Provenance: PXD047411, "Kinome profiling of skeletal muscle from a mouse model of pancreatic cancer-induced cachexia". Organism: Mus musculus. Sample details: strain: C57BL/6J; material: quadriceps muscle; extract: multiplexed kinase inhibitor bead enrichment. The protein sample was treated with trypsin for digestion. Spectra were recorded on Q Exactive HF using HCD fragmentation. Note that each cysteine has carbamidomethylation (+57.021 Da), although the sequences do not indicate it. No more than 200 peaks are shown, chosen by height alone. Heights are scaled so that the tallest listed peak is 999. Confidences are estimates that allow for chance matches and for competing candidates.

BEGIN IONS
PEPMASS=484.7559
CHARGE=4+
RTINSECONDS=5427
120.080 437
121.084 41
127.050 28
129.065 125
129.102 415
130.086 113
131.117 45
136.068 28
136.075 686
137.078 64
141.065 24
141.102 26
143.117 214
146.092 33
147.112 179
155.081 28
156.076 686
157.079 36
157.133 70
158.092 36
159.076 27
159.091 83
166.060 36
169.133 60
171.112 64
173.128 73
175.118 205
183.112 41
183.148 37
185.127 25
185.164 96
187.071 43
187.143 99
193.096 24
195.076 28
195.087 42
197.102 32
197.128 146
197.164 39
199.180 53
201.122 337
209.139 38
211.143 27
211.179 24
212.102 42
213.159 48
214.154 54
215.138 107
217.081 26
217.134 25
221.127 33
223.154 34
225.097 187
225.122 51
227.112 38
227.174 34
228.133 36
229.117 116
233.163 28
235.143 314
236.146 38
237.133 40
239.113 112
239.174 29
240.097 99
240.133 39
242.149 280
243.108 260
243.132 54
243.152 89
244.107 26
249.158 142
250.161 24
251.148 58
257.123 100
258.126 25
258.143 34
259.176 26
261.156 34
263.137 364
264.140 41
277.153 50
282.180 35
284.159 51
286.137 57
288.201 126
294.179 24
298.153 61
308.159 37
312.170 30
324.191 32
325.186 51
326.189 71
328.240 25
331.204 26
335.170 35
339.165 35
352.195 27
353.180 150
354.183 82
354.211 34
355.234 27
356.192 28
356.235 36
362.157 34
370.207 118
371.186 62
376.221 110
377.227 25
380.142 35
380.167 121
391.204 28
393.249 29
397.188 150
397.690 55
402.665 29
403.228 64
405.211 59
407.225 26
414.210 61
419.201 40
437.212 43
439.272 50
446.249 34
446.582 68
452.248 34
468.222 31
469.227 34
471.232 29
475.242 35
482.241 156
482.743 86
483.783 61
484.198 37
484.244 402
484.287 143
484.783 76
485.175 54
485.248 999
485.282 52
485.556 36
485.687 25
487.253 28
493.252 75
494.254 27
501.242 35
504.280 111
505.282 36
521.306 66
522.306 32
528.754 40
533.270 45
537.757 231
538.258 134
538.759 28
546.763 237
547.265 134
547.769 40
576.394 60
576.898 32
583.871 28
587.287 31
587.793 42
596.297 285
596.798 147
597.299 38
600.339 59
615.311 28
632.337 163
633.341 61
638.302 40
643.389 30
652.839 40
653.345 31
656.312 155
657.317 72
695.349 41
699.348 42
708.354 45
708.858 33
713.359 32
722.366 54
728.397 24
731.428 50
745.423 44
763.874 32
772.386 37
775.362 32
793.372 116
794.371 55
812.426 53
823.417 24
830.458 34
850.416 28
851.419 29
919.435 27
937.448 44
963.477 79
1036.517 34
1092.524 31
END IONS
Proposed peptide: VYIQQLVEGLHYLHSH
Probability correct: 0.99
Could also be: n/a
Mods: none | Share of listed intensity explained: 51% | Bond coverage: 13 of 15 | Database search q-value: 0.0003 | Taxon: Mus musculus | Neutral mass: 1934.994 Da | Residues whose order the peaks leave open: V1-Y2, G9-L10
Assigned peaks: 136.075 immonium Y, 156.076 y1, 263.137 b2, 201.122 internal VE-CO, 235.143 a2, 596.297 y10²⁺, 242.149 internal IQ, 243.108 y2, 546.763 y9²⁺, 537.757 y9-H2O²⁺, 143.117 internal GL-CO, 225.097 y2-H2O, 632.337 b5, 482.241 y8²⁺, 656.312 y5, 397.188 y6²⁺, 596.798 y10²⁺+i, 249.158 internal YI-CO, 547.265 y9²⁺+i, 538.258 y9-H2O²⁺+i, 380.167 y3, 370.207 internal IQQ, 229.117 internal VE, 793.372 y6, 504.280 b4, 376.221 b3, 257.123 internal QQ, 185.164 internal LV-CO, 243.152 internal IQ+i, 482.743 y8²⁺+i, 963.477 y8, 493.252 y4, 657.317 y5+i, 137.078 immonium Y+i, 171.112 internal GL, 633.341 b5+i, 414.210 internal LHY, 405.211 internal YIQ, 251.148 internal LH, 286.137 internal VEG, 794.371 y6+i, 397.690 y6²⁺+i, 214.154 internal IQ-CO, 277.153 internal YI, 213.159 internal LV, 533.270 internal YIQQ, 708.354 y12-NH3²⁺, 745.423 b6, 437.212 internal EGLH, 187.071 internal EG, 587.793 y10-H2O²⁺+i, 264.140 b2+i, 652.839 y11²⁺, 547.769 y9²⁺+2i, 638.302 y5-H2O, 236.146 a2+i, 597.299 y10²⁺+2i, 772.386 y13-NH3²⁺, 157.079 y1+i, 505.282 b4+i, 475.242 y4-H2O, 501.242 internal YLHS, 362.157 y3-H2O, 223.154 internal LH-CO, 708.858 y12-NH3²⁺+i, 775.362 y6-H2O, 587.287 y10-H2O²⁺, 653.345 y11²⁺+i, 1092.524 y9, 471.232 internal GLHY, 538.759 y9-H2O²⁺+2i, 487.253 b4-NH3, 615.311 b5-NH3, 494.254 y4+i, 159.076 internal EG-CO, 258.126 internal QQ+i, 377.227 b3+i, 728.397 b6-NH3, 250.161 internal YI-CO+i